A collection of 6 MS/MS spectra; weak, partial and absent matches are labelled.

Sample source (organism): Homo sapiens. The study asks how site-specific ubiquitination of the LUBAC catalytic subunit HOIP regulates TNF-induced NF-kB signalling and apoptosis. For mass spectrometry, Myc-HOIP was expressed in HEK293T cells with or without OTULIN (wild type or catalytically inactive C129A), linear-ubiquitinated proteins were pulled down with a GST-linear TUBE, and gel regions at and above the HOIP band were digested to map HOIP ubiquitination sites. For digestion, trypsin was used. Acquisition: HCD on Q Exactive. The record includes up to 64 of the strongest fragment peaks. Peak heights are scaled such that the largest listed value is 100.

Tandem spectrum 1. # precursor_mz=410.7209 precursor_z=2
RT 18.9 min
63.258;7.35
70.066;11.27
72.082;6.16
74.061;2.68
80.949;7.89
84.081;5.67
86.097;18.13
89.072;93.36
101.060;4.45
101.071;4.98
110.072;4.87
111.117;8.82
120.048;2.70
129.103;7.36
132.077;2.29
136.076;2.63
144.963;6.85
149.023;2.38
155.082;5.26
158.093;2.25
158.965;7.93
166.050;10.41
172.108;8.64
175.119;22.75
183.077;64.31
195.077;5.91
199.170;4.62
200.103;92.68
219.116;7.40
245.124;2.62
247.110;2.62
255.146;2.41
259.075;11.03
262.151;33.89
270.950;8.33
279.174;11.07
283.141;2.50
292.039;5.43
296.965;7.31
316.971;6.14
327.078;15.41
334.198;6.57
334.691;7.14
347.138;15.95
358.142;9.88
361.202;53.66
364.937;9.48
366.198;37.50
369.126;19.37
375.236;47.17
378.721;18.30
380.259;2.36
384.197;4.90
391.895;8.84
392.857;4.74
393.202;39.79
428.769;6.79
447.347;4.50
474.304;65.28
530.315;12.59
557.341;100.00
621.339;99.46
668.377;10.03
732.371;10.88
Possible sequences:
1. AQM[+15.9949]VLSR (prob. 99%)
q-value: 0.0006
Fragment ions: 557.341 y5-CH4SO; 621.339 y5; 200.103 b2; 474.304 y4; 183.077 b2-NH3; 375.236 y3; 366.198 y6-H2O^2; 262.151 y2; 175.119 y1; 378.721 precursor-CH4SO^2; 86.097 Imm-L/I; 347.138 b3; 732.371 y6-NH3; 172.108 a2; 219.116 int(M[+15.9949]V-CO); 72.082 Imm-V; 101.071 Imm-Q; 247.110 int(M[+15.9949]V); 245.124 y2-NH3; 283.141 b3-CH4SO; 158.093 y1-NH3

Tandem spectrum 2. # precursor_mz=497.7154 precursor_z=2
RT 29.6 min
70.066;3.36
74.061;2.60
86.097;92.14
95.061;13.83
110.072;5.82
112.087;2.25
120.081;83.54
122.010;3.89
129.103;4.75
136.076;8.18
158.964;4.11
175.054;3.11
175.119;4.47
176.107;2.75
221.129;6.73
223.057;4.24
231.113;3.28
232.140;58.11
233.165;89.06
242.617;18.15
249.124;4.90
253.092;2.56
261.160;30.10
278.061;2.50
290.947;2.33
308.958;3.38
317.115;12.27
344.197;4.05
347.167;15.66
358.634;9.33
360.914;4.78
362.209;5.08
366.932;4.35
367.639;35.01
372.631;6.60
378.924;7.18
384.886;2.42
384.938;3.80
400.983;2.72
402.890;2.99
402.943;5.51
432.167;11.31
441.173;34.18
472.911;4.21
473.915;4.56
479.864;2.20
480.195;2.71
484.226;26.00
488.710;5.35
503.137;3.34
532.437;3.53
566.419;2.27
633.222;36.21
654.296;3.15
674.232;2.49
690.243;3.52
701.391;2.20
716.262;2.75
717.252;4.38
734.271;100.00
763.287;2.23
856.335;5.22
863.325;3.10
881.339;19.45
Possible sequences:
1. LFTC[+45.9877]GHDR (prob. 40%)
2. FLTC[+45.9877]GHDR (prob. 35%)
These differ by one swap of neighbours.
Fragment ions (best match): 734.271 y6; 86.097 Imm-L/I; 233.165 a2; 120.081 Imm-F; 633.222 y5; 367.639 y6^2; 441.173 y7^2; 261.160 b2; 484.226 y4; 881.339 y7; 242.617 y4^2; 317.115 y5^2; 432.167 y7-H2O^2; 358.634 y6-H2O^2; 221.129 int(FT-CO); 110.072 Imm-H; 488.710 precursor-H2O^2; 362.209 b3; 249.124 int(FT); 175.119 y1; 344.197 b3-H2O; 231.113 int(FT-H2O); 863.325 y7-H2O; 716.262 y6-H2O; 74.061 Imm-T; 253.092 int(HD); 112.087 Imm-R-NH3

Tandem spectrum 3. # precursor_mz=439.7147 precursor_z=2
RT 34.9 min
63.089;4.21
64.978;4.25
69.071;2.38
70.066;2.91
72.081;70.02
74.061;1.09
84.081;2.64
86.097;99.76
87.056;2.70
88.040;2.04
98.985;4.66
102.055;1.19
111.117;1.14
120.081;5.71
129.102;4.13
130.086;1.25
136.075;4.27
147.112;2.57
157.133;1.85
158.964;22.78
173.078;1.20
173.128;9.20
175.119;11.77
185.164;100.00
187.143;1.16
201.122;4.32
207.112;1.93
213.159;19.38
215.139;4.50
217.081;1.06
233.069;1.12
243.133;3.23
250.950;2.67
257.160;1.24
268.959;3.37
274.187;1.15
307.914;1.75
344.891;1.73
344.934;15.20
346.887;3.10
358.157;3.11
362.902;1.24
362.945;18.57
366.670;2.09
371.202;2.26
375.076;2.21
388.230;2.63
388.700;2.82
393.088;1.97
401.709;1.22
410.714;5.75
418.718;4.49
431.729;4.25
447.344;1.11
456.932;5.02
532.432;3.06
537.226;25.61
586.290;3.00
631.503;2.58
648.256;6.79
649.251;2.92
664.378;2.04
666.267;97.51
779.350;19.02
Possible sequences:
1. VIEC[+45.9877]NVR (prob. 90%)
Fragment ions: 185.164 a2; 86.097 Imm-L/I; 666.267 y5; 72.081 Imm-V; 537.226 y4; 213.159 b2; 779.350 y6; 175.119 y1; 648.256 y5-H2O; 215.139 int(IE-CO); 243.133 int(IE); 87.056 Imm-N; 388.230 y3; 371.202 y3-NH3; 375.076 int(EC[+45.9877]N-H2O); 393.088 int(EC[+45.9877]N); 257.160 y2-NH3; 102.055 Imm-E; 274.187 y2

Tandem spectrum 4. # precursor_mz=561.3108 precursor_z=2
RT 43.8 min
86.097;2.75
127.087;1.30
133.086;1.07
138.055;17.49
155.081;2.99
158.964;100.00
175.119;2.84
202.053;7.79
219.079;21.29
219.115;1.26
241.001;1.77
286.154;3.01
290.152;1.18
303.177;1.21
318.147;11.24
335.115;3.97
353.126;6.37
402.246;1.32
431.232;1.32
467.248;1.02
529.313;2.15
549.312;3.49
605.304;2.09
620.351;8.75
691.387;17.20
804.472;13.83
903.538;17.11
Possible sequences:
1. AM[+15.9949]VLAAFVQR (prob. 99%)
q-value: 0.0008
Fragment ions: 219.079 b2; 691.387 y6; 903.538 y8; 804.472 y7; 318.147 b3; 620.351 y5; 549.312 y4; 286.154 y2-NH3; 155.081 b2-CH4SO; 175.119 y1; 86.097 Imm-L/I; 529.313 precursor-CH4SO^2; 402.246 y3; 431.232 b4; 303.177 y2; 290.152 a3

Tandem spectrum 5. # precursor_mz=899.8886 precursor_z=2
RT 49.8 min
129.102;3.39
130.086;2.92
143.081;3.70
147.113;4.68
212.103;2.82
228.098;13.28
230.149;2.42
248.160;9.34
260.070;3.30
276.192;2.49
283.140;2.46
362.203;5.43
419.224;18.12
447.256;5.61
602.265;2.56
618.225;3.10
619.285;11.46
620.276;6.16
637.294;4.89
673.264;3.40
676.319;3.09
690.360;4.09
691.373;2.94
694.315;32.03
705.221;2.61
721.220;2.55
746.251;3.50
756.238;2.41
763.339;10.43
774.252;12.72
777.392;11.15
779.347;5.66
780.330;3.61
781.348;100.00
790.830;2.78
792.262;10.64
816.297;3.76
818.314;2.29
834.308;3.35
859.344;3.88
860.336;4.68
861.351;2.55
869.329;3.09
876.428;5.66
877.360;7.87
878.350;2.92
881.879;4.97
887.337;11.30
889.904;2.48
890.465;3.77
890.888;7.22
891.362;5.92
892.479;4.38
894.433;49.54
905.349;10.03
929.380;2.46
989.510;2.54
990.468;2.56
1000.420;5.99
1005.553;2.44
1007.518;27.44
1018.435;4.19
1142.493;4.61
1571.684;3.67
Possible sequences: not identified

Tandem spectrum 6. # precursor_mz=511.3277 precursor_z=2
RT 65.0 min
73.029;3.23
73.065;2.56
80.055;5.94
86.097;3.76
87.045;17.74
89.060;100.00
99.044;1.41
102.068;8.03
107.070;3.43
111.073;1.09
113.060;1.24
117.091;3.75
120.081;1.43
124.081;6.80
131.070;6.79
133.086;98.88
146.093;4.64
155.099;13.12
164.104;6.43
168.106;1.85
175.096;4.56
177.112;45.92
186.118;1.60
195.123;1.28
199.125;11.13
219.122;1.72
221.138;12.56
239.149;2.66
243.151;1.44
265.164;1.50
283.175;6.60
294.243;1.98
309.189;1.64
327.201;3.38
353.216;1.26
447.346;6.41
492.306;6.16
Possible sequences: not identified